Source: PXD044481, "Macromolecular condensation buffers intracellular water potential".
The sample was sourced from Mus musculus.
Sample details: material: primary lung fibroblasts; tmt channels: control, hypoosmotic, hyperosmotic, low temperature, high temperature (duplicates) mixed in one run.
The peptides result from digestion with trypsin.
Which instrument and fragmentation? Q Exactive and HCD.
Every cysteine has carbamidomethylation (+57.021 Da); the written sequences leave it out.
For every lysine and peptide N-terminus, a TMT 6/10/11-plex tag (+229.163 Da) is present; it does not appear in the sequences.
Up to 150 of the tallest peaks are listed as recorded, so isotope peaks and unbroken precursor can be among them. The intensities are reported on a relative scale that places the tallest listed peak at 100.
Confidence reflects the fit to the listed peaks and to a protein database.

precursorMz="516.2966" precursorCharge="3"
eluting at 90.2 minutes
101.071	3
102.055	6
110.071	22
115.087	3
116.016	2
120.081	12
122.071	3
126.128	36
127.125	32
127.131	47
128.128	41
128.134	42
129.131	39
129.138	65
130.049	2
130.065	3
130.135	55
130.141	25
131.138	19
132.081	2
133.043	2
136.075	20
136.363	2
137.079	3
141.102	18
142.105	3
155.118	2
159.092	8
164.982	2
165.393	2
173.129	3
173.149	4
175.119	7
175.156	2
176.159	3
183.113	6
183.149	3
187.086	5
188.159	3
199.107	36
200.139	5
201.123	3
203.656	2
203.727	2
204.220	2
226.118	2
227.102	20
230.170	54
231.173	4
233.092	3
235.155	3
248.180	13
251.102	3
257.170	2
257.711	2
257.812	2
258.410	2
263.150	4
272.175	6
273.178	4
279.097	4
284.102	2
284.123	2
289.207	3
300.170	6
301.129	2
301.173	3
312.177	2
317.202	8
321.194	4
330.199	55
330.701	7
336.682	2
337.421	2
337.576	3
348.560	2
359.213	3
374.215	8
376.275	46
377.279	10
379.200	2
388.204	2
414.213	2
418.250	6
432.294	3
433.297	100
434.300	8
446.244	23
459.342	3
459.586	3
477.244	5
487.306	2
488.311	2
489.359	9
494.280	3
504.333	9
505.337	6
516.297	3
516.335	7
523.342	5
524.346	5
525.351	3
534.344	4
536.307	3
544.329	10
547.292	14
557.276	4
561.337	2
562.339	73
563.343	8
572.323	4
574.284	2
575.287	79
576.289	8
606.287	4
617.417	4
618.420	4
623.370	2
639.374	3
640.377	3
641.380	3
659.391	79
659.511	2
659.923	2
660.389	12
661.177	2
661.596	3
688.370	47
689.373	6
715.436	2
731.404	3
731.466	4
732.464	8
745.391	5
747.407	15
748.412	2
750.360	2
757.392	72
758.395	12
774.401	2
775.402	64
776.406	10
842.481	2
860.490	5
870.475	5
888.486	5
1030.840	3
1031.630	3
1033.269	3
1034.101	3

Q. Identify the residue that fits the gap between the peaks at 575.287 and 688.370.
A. Between the peaks lies a gap of 113.083, matching leucine or isoleucine (L/I), for which the residue mass is 113.084.

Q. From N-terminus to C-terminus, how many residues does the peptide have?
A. It has 10 residues.

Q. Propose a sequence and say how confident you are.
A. SEELSLPEGK
Confidence in the match: 99%
Lower-ranked matches: none in contention

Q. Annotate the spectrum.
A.
y1: 376.275
y2: 433.297
y3: 562.339
y4: 659.391
y4^2: 330.199
b1: 317.202
b2: 446.244
b3: 575.287
b4: 688.370
b5: 775.402
b6: 888.486
y3-H2O: 544.329
y4-H2O: 641.380
y4-H2O^2: 321.194
y6-NH3: 842.481
b3-H2O: 557.276
b5-H2O: 757.392
b6-H2O: 870.475
a1: 289.207
a2: 418.250
a3: 547.292
a5: 747.407
a6: 860.490
precursor^3: 516.297
internal-LS-CO: 173.129
internal-LS-H2O: 183.113
internal-PE-CO: 199.107
internal-LS: 201.123
internal-PE: 227.102
internal-PEG: 284.123
immonium E: 102.055
intact tag: 230.170
reporter: 126.128
reporter: 127.125
reporter: 127.131
reporter: 128.128
reporter: 128.134
reporter: 129.131
reporter: 129.138
reporter: 130.135
reporter: 130.141
reporter: 131.138
intact tag M+1: 231.173
y4^2 M+1: 330.701
y1 M+1: 377.279
y2 M+1: 434.300
y3 M+1: 563.343
b3 M+1: 576.289
y4 M+1: 660.389
b4 M+1: 689.373
a5 M+1: 748.412
b5-H2O M+1: 758.395
b5 M+1: 776.406